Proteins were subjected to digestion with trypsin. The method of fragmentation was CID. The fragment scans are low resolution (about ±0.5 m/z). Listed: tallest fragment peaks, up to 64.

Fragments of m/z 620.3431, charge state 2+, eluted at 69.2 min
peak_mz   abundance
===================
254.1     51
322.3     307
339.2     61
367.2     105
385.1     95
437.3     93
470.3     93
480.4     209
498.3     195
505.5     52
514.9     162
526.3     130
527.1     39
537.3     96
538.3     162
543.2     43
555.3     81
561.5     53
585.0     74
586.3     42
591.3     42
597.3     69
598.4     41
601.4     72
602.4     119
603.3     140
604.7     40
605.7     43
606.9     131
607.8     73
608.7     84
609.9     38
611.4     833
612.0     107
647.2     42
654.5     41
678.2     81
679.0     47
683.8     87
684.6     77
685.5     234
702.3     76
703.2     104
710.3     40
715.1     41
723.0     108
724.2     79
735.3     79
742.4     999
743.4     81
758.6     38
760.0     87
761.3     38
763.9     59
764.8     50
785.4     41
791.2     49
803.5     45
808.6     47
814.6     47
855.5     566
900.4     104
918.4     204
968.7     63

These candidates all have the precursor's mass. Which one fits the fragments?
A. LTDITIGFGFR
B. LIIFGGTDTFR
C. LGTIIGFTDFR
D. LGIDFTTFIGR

Option C: LGTIIGFTDFR. b and y ion matches: 3 for A, 6 for B, 13 for C and 1 for D.

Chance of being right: 99%
Annotated peaks:
254.1 b3-H2O
322.3 y2
367.2 b4-H2O
385.1 b4
437.3 y3
480.4 b5-H2O
498.3 b5
537.3 b6-H2O
538.3 y4
555.3 b6
611.4 precursor-H2O++
685.5 y5
742.4 y6
743.4 y6 isotope
785.4 b8-H2O
803.5 b8
855.5 y7
900.4 b9-H2O
918.4 b9
968.7 y8